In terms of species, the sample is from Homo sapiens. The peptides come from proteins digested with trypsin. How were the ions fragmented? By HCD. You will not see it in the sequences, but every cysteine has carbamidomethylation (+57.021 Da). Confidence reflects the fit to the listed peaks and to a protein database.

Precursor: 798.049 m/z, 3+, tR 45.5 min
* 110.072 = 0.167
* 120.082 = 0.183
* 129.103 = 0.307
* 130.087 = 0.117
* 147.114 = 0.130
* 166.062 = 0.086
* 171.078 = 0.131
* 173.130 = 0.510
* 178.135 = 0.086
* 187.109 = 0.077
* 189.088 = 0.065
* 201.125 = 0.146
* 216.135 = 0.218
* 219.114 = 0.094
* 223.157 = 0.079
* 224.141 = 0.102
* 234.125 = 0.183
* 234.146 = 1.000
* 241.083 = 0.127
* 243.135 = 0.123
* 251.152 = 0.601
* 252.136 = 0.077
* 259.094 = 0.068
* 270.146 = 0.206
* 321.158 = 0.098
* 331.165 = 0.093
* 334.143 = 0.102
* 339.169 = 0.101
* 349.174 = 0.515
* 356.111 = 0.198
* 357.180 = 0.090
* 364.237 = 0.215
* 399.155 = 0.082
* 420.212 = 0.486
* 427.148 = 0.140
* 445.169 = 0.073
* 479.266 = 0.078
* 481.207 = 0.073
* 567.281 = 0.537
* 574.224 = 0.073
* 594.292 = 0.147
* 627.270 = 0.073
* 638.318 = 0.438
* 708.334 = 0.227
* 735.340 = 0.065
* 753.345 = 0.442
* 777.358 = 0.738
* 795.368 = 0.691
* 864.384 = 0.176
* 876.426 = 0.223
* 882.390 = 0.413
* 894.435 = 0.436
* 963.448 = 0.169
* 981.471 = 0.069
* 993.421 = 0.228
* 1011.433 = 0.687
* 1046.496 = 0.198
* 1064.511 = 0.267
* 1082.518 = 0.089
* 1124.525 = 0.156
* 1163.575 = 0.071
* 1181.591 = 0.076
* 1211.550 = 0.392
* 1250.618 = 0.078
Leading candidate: LHLDDNSVSTVSIEEDAFADSK
Estimated confidence: 0.99
Mods: none
Elemental formula: C101H158N26O41
Monoisotopic mass: 2391.1078 Da
Explained intensity: 86%
Bond coverage: 20 of 21
Taxon: Homo sapiens
Residues the ladder does not order: L1-H2
Annotation: 110.07 -> immonium H; 120.08 -> immonium F; 129.10 -> y1-H2O; 130.09 -> y1-NH3; 147.11 -> y1; 171.08 -> int. ST-H2O; 173.13 -> int. TV-CO; 187.11 -> int. SV; 189.09 -> int. ST; 201.13 -> int. TV; 216.14 -> y2-H2O; 219.11 -> int. AF; 223.16 -> a2; 234.15 -> y2; 241.08 -> int. EE-H2O; 243.14 -> int. IE; 251.15 -> b2; 259.09 -> int. EE; 331.17 -> y3-H2O; 334.14 -> int. DAF; 349.17 -> y3; 364.24 -> b3; 420.21 -> y4; 479.27 -> b4; 481.21 -> int. HLDD; 567.28 -> y5; 594.29 -> b5; 638.32 -> y6; 708.33 -> b6; 735.34 -> y7-H2O; 753.35 -> y7; 777.36 -> b7-H2O; 795.37 -> b7; 864.38 -> y8-H2O; 876.43 -> b8-H2O; 882.39 -> y8; 894.44 -> b8; 981.47 -> b9; 993.42 -> y9-H2O; 1011.43 -> y9; 1064.51 -> b10-H2O; 1082.52 -> b10; 1124.53 -> y10; 1163.58 -> b11-H2O; 1181.59 -> b11; 1211.55 -> y11; 1250.62 -> b12-H2O